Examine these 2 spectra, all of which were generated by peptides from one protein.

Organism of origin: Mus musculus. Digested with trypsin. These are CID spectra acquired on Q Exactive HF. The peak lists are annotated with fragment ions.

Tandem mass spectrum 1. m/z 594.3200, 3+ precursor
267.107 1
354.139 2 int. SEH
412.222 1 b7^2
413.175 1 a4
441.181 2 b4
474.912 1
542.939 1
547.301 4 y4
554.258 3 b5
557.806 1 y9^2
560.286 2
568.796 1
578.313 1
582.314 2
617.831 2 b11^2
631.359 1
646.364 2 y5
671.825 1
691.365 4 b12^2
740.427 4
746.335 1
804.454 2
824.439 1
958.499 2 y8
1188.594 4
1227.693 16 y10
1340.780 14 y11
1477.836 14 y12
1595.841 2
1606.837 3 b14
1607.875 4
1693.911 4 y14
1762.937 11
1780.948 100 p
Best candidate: SSEHLLRPSQVFPQR (confidence 99%)

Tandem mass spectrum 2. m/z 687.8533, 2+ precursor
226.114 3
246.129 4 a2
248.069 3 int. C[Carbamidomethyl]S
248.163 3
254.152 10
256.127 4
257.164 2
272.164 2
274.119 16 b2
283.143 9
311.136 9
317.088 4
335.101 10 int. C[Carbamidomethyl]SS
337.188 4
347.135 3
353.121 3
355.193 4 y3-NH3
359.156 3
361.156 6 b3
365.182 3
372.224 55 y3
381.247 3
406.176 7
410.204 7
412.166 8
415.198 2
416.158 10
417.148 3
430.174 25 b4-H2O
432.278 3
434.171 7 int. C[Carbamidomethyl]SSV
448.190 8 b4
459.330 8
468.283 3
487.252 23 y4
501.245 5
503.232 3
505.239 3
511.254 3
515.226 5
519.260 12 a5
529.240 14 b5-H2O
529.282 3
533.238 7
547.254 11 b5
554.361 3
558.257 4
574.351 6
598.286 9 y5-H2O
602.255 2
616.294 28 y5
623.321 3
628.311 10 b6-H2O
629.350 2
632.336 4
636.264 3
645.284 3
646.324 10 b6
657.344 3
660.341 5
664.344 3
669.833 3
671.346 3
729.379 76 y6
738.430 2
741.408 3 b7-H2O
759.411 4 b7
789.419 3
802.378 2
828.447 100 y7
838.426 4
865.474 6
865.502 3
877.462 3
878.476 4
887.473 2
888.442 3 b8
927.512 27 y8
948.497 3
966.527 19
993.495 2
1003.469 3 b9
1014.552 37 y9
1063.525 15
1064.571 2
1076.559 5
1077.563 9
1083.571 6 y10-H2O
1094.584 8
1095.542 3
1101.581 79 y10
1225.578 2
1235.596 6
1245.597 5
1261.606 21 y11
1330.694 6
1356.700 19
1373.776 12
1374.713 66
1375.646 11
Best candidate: LC[Carbamidomethyl]SSVVIEDPQK (confidence 99%)

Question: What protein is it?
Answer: Cingulin-like protein 1 (Cgnl1, Q6AW69).

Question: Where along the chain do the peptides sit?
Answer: LCSSVVIEDPQK (219-230), SSEHLLRPSQVFPQR (415-429).

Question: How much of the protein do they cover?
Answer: They cover 2% of the protein, 27 of its 1297 residues.